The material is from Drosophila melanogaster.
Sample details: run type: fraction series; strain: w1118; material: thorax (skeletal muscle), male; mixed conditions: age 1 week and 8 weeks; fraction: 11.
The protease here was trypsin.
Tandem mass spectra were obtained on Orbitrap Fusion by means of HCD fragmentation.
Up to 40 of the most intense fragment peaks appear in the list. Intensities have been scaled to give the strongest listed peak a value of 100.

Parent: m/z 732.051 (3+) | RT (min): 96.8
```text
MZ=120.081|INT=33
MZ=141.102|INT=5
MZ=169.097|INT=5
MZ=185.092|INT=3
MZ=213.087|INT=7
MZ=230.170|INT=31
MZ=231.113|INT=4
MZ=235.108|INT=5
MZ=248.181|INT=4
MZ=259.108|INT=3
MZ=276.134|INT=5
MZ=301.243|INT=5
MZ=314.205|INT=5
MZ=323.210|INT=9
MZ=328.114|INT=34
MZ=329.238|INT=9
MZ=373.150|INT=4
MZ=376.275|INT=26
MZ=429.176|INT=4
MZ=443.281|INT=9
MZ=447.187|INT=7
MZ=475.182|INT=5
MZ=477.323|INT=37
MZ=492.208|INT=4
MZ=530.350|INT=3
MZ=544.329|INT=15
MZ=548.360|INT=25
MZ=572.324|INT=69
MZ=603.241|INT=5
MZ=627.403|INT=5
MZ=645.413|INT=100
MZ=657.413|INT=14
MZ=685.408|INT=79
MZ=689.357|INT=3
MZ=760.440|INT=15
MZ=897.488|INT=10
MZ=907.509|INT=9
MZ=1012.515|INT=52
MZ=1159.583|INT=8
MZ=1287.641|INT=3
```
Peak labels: {"y1": 376.275, "y2": 477.323, "y3": 548.360, "y4": 645.413, "y4(2+)": 323.210, "y5": 760.440, "y6": 907.509, "b1": 329.238, "b2": 443.281, "b3": 572.324, "b4": 685.408, "b6": 897.488, "b7": 1012.515, "b8": 1159.583, "b9": 1287.641, "y3-18": 530.350, "y4-18": 627.403, "y4-18(2+)": 314.205, "a1": 301.243, "a3": 544.329, "a4": 657.413, "PA-28 internal": 141.102, "PA internal": 169.097, "PD-28 internal": 185.092, "PD internal": 213.087, "FQ internal": 276.134, "PDD internal": 328.114, "PDDF internal": 475.182, "PDDFQ internal": 603.241, "imm F": 120.081, "whole tag": 230.170}
Candidates, best first:
1. [TMT6plex]-VNELPDDFQFDPATK[TMT6plex], probability 0.99
Elemental formula: C94[13C]8H154N20[15N]2O31
Calculated monoisotopic mass: 2193.1359 Da
Bonds covered: 13 of 14
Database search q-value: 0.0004
Precursor neutral mass: 2193.131 Da
Order not shown by the fragments: P5-D6